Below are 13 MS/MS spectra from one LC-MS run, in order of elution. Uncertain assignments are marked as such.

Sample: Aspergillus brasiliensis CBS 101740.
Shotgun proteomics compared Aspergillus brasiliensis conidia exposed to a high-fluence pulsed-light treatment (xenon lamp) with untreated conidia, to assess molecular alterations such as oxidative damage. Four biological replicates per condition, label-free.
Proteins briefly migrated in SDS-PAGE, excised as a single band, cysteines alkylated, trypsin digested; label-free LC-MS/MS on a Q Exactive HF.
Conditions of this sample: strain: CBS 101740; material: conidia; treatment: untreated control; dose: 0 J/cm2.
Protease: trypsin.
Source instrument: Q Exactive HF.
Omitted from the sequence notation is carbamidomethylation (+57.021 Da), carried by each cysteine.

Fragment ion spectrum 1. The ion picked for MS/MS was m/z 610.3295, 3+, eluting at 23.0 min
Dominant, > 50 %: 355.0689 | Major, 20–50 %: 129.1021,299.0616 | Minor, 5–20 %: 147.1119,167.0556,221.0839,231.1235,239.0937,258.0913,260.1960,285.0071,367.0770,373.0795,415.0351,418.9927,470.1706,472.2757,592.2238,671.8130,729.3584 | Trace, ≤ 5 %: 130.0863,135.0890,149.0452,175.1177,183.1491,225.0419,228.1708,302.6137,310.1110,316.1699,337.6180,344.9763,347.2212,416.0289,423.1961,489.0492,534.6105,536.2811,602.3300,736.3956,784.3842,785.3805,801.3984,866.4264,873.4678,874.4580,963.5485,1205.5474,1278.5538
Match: VKHGDIITVHPCPDIK, strong
Formula: C81H133N23O23S; Observed mass: 1827.967 Da
Explained peaks: 129.1021 (y1-H2O); 260.1960 (y2); 147.1119 (y1); 729.3584 (y6); 472.2757 (y4); 801.3984 (y14^2+); 866.4264 (y7); 534.6105 (y14^3+); 130.0863 (y1-NH3); 228.1708 (b2); 963.5485 (b9); 347.2212 (b3-H2O); 785.3805 (b14^2+)

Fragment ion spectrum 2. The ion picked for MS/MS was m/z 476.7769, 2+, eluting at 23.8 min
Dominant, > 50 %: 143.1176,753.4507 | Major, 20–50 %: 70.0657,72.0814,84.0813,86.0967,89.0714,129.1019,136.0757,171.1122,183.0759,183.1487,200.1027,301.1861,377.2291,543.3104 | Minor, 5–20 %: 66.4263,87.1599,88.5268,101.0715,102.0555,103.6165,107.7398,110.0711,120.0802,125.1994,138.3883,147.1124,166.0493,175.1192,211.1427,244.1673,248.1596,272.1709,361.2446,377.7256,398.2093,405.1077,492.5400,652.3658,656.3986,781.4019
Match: AQPILEGPK, very strong
Formula: C43H73N11O13; Observed mass: 951.539 Da
Explained peaks: 753.4507 (y7); 86.0967 (imm(L/I)); 183.0759 (b2-NH3); 377.2291 (y7^2+); 200.1027 (b2); 301.1861 (y3); 543.3104 (y5); 70.0657 (imm(P)); 129.1019 (y1-H2O); 84.0813 (imm(K-NH3)); 147.1124 (y1); 101.0715 (imm(Q)); 656.3986 (y6); 652.3658 (b6); 244.1673 (y2); 102.0555 (imm(E))

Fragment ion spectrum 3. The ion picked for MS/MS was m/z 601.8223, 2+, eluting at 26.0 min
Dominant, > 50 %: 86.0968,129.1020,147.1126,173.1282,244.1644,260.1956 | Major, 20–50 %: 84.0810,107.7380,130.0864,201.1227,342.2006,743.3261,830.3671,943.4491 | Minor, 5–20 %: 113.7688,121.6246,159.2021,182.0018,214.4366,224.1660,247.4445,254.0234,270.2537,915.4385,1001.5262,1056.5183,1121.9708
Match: NLRDEDSILK, strong
Formula: C50H87N15O19; Observed mass: 1201.630 Da
Explained peaks: 86.0968 (imm(L/I)); 147.1126 (y1); 260.1956 (y2); 129.1020 (y1-H2O); 173.1282 (internal-SI-CO); 130.0864 (y1-NH3); 84.0810 (imm(K-NH3)); 201.1227 (internal-SI); 943.4491 (b8); 830.3671 (b7); 743.3261 (b6); 1056.5183 (b9)

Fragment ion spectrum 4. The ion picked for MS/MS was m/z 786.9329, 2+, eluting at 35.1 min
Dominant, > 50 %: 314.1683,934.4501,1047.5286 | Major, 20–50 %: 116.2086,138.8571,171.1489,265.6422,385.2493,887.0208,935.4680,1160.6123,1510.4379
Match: VVDVLLDEKTSGAAR, strong
Formula: C67H117N19O24; Observed mass: 1571.851 Da
Explained peaks: 314.1683 (b3); 1047.5286 (y10); 934.4501 (y9); 171.1489 (a2); 1160.6123 (y11)

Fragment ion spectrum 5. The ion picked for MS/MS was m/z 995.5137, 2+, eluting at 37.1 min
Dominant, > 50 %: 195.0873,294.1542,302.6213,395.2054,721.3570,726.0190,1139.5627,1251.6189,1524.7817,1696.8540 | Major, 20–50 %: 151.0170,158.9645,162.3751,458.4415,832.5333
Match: GHVTAATTLGKDICYNLR, weak
Observed mass: 1989.013 Da
Explained peaks: 195.0873 (b2); 1696.8540 (y15); 1524.7817 (y13); 294.1542 (b3); 721.3570 (b8-H2O); 395.2054 (b4)

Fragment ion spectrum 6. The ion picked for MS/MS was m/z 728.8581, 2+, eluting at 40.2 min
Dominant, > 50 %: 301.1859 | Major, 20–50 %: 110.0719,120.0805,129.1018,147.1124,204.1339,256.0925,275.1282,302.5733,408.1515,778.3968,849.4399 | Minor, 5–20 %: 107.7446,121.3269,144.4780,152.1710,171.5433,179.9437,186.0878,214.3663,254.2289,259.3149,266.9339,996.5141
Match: QGSSTFAGTFATPGK, very strong
Formula: C64H97N17O22; Observed mass: 1455.702 Da
Explained peaks: 301.1859 (y3); 120.0805 (imm(F)); 849.4399 (y9); 204.1339 (y2); 256.0925 (b3-NH3); 147.1124 (y1); 129.1018 (y1-H2O); 996.5141 (y10); 186.0878 (b2)

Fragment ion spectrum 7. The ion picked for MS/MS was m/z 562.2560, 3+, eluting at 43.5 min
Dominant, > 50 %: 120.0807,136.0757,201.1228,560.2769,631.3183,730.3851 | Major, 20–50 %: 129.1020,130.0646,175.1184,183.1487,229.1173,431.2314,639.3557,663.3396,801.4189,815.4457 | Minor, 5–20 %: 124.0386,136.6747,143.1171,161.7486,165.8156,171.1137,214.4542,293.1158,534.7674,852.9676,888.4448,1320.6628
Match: FNAGDYESAVAEQQR, very strong
Formula: C71H105N21O27; Observed mass: 1683.746 Da
Explained peaks: 631.3183 (y5); 136.0757 (imm(Y)); 120.0807 (imm(F)); 560.2769 (y4); 730.3851 (y6); 175.1184 (y1); 801.4189 (y7); 431.2314 (y3); 143.1171 (internal-AV-CO); 171.1137 (internal-AV); 888.4448 (y8)

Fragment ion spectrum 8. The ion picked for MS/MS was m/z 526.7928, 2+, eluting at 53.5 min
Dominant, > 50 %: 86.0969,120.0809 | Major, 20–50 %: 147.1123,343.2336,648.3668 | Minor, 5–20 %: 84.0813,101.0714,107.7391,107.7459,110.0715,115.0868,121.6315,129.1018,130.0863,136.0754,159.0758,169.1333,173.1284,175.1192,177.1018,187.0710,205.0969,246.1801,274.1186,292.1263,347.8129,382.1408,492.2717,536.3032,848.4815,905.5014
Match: FGSLSFAPVK, very strong
Formula: C51H77N11O13; Observed mass: 1051.571 Da
Explained peaks: 120.0809 (imm(F)); 86.0969 (imm(L/I)); 343.2336 (y3); 648.3668 (y6); 147.1123 (y1); 129.1018 (y1-H2O); 205.0969 (b2); 84.0813 (imm(K-NH3)); 130.0863 (y1-NH3); 177.1018 (a2); 292.1263 (b3); 246.1801 (y2); 905.5014 (y9); 848.4815 (y8); 274.1186 (b3-H2O)

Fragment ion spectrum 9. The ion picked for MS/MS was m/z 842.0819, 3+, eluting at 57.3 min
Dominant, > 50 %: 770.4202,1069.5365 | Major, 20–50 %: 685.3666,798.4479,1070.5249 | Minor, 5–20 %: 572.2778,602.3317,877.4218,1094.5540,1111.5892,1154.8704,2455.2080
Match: AYLSHILPSETDQPSDPAAAVEGR, strong
Formula: C109H170N30O39; Observed mass: 2523.224 Da
Explained peaks: 770.4202 (y8); 1069.5365 (y11); 798.4479 (b7); 685.3666 (b6); 602.3317 (y6); 572.2778 (b5); 1111.5892 (b10)

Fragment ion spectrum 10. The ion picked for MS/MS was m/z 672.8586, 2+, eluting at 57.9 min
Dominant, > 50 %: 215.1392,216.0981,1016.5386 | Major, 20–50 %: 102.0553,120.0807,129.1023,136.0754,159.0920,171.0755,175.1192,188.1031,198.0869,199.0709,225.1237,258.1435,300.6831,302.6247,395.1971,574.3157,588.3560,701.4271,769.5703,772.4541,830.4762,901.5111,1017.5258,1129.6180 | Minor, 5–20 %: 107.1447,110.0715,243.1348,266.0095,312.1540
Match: NTLDAELTQIAR, very strong
Formula: C56H97N17O21; Observed mass: 1343.703 Da
Explained peaks: 1016.5386 (y9); 216.0981 (b2); 215.1392 (internal-TL); 1129.6180 (y10); 901.5111 (y8); 175.1192 (y1); 188.1031 (a2); 830.4762 (y7); 701.4271 (y6); 102.0553 (imm(E)); 199.0709 (b2-NH3); 225.1237 (internal-EL-H2O); 198.0869 (b2-H2O); 243.1348 (internal-EL); 312.1540 (b3-NH3)

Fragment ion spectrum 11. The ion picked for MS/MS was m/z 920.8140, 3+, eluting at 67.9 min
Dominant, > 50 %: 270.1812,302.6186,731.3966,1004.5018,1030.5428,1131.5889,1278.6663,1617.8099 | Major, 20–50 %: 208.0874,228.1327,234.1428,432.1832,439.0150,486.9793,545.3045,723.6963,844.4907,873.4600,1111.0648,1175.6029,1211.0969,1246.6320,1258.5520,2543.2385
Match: IGVAAQNVFDKPNGAFTGEISVEQLR, strong
Formula: C122H194N34O39; Observed mass: 2759.420 Da
Explained peaks: 731.3966 (y6); 1617.8099 (y15); 1131.5889 (y10); 1030.5428 (y9); 1278.6663 (y11); 1004.5018 (y18^2+); 270.1812 (b3); 844.4907 (y7); 873.4600 (y16^2+); 545.3045 (y4); 1111.0648 (y20^2+); 228.1327 (internal-GVA)

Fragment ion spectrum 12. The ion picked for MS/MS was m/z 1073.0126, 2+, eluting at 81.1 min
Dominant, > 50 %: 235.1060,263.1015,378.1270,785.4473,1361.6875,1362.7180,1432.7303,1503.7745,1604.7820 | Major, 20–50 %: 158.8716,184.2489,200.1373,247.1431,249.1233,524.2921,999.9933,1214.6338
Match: DFDYTAAFNSLDYYALKK, strong
Formula: C101H141N21O31; Observed mass: 2144.011 Da
Explained peaks: 378.1270 (b3); 1432.7303 (y12); 1361.6875 (y11); 235.1060 (a2); 263.1015 (b2); 785.4473 (y6); 1503.7745 (y13); 1214.6338 (y10)

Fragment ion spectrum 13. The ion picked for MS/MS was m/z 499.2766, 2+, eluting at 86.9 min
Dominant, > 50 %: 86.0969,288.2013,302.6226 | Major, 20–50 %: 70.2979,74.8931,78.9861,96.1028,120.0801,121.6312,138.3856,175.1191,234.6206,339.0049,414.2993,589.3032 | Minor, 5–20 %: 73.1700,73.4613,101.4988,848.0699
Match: [-17.0265]-QLALWDIR, strong
Formula: C47H72N12O12; Observed mass: 996.539 Da
Explained peaks: 86.0969 (imm(L/I)); 288.2013 (y2); 589.3032 (y4); 175.1191 (y1)